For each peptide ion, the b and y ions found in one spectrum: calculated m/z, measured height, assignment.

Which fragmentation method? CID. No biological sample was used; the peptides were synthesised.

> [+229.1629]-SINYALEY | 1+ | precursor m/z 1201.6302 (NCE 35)
430.286|50 "b2"
544.329|160 "b3"
707.393|330 "b4"
778.430|610 "b5"
891.514|600 "b6"
1020.556|1000 "b7"

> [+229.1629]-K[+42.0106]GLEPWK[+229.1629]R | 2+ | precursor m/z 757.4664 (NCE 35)
400.276|250 "b1"
408.258|70 "y4^2"
457.297|130 "b2"
472.779|50 "y5^2"
529.321|20 "y6^2"
532.377|50 "y2"
557.832|60 "y7^2"
570.381|240 "b3"
670.411|270 "b7^2"
699.424|940 "b4"
718.456|30 "y3"
796.477|10 "b5"
815.509|1000 "y4"
944.552|140 "y5"
982.556|40 "b6"
1057.636|90 "y6"
1114.657|360 "y7"
1339.814|170 "b7"

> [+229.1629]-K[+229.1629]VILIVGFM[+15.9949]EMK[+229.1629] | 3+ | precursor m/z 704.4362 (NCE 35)
343.752|91 "b2^2"
376.276|295 "y1"
392.201|68 "y4^2"
400.294|159 "b3^2"
456.836|364 "b4^2"
465.735|45 "y5^2"
494.246|45 "y6^2"
507.316|227 "y2"
513.378|750 "b5^2"
543.780|91 "y7^2"
562.912|1000 "b6^2"
587.428|23 "b1"
591.423|568 "b7^2"
600.322|45 "y8^2"
636.359|250 "y3"
656.864|23 "y9^2"
664.957|295 "b8^2"
686.497|182 "b2"
738.475|136 "b9^2"
762.940|45 "y11^2"
783.394|136 "y4"
799.581|23 "b3"
802.996|318 "b10^2"
868.516|159 "b11^2"
912.665|68 "b4"
930.463|68 "y5"
987.484|273 "y6"
1025.749|91 "b5"
1086.552|91 "y7"
1124.817|114 "b6"
1181.839|45 "b7"
1199.637|23 "y8"

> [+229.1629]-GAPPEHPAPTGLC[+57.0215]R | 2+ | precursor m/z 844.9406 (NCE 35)
287.192|147 "b1"
335.150|13 "y2"
358.229|400 "b2"
455.282|53 "b3"
458.248|13 "b7^2"
504.756|13 "y9^2"
505.255|40 "y4"
542.293|27 "b9^2"
552.334|67 "b4"
569.277|27 "y10^2"
606.303|13 "y5"
617.803|53 "y11^2"
621.327|27 "b11^2"
666.330|1000 "y12^2"
677.869|27 "b12^2"
681.377|507 "b5"
701.848|80 "y13^2"
703.356|240 "y6"
757.885|40 "b13^2"
774.393|133 "y7"
818.436|520 "b6"
871.445|787 "y8"
915.489|27 "b7"
986.526|147 "b8"
1008.504|547 "y9"
1137.547|27 "y10"
1234.600|133 "y11"
1241.648|13 "b11"
1331.652|573 "y12"
1354.732|13 "b12"
1402.690|67 "y13"
1514.762|27 "b13"

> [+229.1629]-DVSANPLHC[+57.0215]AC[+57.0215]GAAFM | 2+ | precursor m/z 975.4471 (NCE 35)
345.197|70 "b1"
444.266|30 "b2"
531.298|30 "b3"
532.290|60 "b8^2"
602.335|90 "b4"
612.306|110 "b9^2"
647.824|120 "b10^2"
656.253|40 "y6"
710.302|40 "y13^2"
716.378|310 "b5"
727.290|40 "y7"
727.840|220 "b11^2"
756.350|180 "b12^2"
791.869|800 "b13^2"
803.352|30 "y15^2"
813.430|110 "b6"
827.387|1000 "b14^2"
887.321|290 "y8"
900.922|390 "b15^2"
926.514|360 "b7"
1024.380|130 "y9"
1063.573|230 "b8"
1223.604|60 "b9"
1234.517|130 "y11"
1294.641|70 "b10"
1348.560|30 "y12"
1419.597|10 "y13"
1454.672|10 "b11"
1506.629|20 "y14"
1605.697|30 "y15"

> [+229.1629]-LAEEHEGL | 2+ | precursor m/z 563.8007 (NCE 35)
318.166|10 "y3"
343.254|10 "b1"
405.221|430 "b5^2"
414.291|20 "b2"
455.225|160 "y4"
469.743|1000 "b6^2"
498.253|340 "b7^2"
543.334|210 "b3"
584.267|50 "y5"
672.377|220 "b4"
784.347|10 "y7"
809.435|210 "b5"

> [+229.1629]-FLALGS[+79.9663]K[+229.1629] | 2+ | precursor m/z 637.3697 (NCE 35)
357.193|20 "y4^2"
376.276|370 "y1"
377.239|130 "b1"
449.254|20 "y6^2"
490.323|120 "b2"
543.274|1000 "y2"
561.360|50 "b3"
600.296|90 "y3"
674.444|10 "b4"
713.380|10 "y4"
731.465|10 "b5"
784.417|40 "y5"
897.501|80 "y6"
898.464|50 "b6"

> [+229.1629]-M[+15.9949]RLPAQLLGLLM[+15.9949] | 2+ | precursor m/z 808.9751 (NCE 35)
279.137|60 "y2"
377.206|20 "b1"
392.221|20 "y3"
449.243|30 "y4"
471.773|30 "b6^2"
528.315|30 "b7^2"
533.307|10 "b2"
562.327|80 "y5"
584.857|180 "b8^2"
613.368|300 "b9^2"
620.876|50 "y11^2"
646.391|70 "b3"
669.910|890 "b10^2"
675.411|80 "y6"
726.452|1000 "b11^2"
743.444|60 "b4"
874.507|30 "y8"
942.539|70 "b6"
971.559|40 "y9"
1055.623|50 "b7"
1084.643|10 "y10"
1168.707|150 "b8"
1225.729|50 "b9"
1338.813|80 "b10"
1451.897|50 "b11"

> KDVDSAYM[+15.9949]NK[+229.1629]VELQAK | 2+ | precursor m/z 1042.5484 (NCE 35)
343.198|40 "b3"
346.208|30 "y3"
458.225|280 "b4"
459.293|60 "y4"
463.700|10 "b8^2"
545.257|240 "b5"
588.335|20 "y5"
616.294|30 "b6"
687.404|40 "y6"
699.350|20 "b10^2"
734.905|10 "y10^2"
748.884|20 "b11^2"
770.424|20 "y11^2"
779.357|260 "b7"
813.406|30 "b12^2"
869.948|50 "b13^2"
871.453|50 "y13^2"
920.987|70 "y14^2"
926.392|60 "b8"
933.977|30 "b14^2"
969.496|120 "b15^2"
978.501|1000 "y15^2"
1158.704|20 "y8"
1305.740|180 "y9"
1468.803|20 "y10"
1539.840|130 "y11"
1626.872|200 "y12"
1738.888|20 "b13"
1741.899|30 "y13"
1840.968|40 "y14"

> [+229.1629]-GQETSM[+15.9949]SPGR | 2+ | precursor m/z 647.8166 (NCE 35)
287.192|111 "b1"
329.193|444 "y3"
376.174|111 "y7^2"
415.250|333 "b2"
416.225|222 "y4"
544.293|1000 "b3"
563.261|111 "y5"
732.373|111 "b5"
751.340|667 "y7"
879.408|222 "b6"
880.383|222 "y8"
966.440|556 "b7"
1008.441|111 "y9"
1120.514|222 "b9"

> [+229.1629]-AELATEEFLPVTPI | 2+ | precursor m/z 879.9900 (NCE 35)
330.202|60 "y3"
526.324|460 "y5"
639.408|50 "y6"
715.419|70 "b5"
786.476|10 "y7"
844.461|20 "b6"
973.504|30 "b7"
1120.572|70 "b8"
1233.656|1000 "b9"
1429.778|90 "b11"
1530.825|210 "b12"

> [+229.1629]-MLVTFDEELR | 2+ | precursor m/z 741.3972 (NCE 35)
288.203|400 "y2"
361.211|200 "b1"
404.695|10 "y6^2"
417.246|140 "y3"
455.219|10 "y7^2"
474.295|300 "b2"
504.753|60 "y8^2"
546.288|730 "y4"
561.295|80 "y9^2"
573.363|390 "b3"
661.315|100 "y5"
674.411|230 "b4"
808.384|110 "y6"
821.479|110 "b5"
909.431|310 "y7"
936.506|1000 "b6"
1008.500|280 "y8"
1065.549|270 "b7"
1121.584|330 "y9"
1194.591|660 "b8"
1307.675|130 "b9"